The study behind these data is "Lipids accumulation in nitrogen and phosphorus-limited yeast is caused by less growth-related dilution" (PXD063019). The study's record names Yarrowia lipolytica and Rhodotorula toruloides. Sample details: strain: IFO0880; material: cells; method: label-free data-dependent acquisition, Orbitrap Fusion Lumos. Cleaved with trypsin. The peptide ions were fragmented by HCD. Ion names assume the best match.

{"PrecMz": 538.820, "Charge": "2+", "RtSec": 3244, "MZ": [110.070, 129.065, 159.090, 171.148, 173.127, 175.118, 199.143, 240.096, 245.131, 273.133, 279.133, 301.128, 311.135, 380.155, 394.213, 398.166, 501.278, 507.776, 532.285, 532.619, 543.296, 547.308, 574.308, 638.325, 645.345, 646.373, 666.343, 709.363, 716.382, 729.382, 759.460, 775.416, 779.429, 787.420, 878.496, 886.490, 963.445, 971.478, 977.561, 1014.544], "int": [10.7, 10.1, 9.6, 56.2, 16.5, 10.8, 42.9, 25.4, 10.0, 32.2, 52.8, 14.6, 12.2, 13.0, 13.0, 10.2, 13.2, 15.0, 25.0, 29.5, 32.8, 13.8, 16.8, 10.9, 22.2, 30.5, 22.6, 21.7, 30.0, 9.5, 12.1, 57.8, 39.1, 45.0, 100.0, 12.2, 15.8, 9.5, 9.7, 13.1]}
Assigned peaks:
- 666.343: y5
- 779.429: y6
- 878.496: y7
- 977.561: y8
- 199.143: b2
- 171.148: a2
Putative peptide: VVVLEQVYK, 98%
Formula: C51H85N11O14
Calculated monoisotopic mass: 1075.6277 Da
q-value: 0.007
Precursor neutral mass: 1075.625 Da
Order not shown by the fragments: E5-K9